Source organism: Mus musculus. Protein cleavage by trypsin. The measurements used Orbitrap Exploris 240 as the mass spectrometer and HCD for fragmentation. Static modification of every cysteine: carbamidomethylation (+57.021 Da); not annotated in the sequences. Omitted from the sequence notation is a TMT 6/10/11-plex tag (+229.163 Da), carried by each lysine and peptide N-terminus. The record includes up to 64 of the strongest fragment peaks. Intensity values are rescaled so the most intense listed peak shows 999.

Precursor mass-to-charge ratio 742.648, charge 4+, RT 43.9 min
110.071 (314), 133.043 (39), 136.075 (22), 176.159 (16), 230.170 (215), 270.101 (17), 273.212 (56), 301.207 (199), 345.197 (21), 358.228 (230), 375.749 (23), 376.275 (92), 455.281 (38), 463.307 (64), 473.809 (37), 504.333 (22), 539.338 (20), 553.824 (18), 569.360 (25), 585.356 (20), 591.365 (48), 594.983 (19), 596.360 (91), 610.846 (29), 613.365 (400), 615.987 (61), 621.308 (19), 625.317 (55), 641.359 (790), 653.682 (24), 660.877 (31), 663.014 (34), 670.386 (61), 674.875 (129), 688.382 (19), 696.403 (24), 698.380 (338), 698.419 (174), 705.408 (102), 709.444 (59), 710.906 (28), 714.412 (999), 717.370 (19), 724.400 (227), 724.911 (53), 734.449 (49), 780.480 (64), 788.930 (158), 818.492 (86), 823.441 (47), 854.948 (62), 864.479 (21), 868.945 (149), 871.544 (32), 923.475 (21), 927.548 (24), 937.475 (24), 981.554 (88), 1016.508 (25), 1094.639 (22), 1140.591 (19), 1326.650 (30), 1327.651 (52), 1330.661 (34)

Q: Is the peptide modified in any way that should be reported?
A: No, none to report.

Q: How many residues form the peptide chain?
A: Residue count: 18.

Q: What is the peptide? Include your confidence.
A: YKPVCNQVECHLYLNQSK 99%

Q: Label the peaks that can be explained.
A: 376.275 y_1 +K; 463.307 y_2 +S; 591.365 y_3 +Q; 705.408 y_4 +N; 818.492 y_5 +L; 981.554 y_6 +Y; 1094.639 y_7 +L; 375.749 b_2++ +YK; 473.809 b_4++ +PV; 553.824 b_5++ +C; 610.846 b_6++ +N; 674.875 b_7++ +Q; 788.930 b_9++ +VE; 868.945 b_10++ +C; 937.475 b_11++ +H; 625.317 b_11+++; 663.014 b_12+++ +L; 717.370 b_13+++ +Y; 688.382 y_4-NH3; 714.412 internal KPVC; 110.071 immonium H; 133.043 immonium C(cam); 136.075 immonium Y; 230.170 intact tag

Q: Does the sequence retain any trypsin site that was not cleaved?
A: Missed cleavages: none.

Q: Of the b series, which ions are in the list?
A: b2, b4, b5, b6, b7, b9, b10, b11, b12 and b13.